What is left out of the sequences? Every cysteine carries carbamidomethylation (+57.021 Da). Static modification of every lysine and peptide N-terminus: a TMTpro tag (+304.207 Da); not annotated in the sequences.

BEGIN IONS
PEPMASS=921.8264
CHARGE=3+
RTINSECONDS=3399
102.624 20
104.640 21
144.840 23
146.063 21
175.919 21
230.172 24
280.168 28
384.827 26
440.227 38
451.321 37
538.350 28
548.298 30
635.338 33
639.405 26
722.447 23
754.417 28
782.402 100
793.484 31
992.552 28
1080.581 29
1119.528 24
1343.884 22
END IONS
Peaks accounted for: y1 +K at 451.321, y2 +S at 538.350, y3 +T at 639.405, b2 +QD at 548.298, b3 +S at 635.338, b4 +F at 782.402, b6 +PI at 992.552, y8-CH4SO at 1080.581
Putative peptide: QDSFPISLEQAVTDAAM[+15.9949]TSK (0.90)
Modified residues: oxidation on M17
Explained intensity: 47%
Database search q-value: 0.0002
From protein: Microtubule-associated protein 2 (Map2, P20357)
Residues: 494-513
Organism: Mus musculus
Observed mass: 2762.457 Da

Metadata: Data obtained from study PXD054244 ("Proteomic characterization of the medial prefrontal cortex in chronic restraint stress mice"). The sample was prepared from Mus musculus. The sample: material: medial prefrontal cortex. The digesting enzyme was trypsin. The mass spectrometer was Orbitrap Fusion Lumos.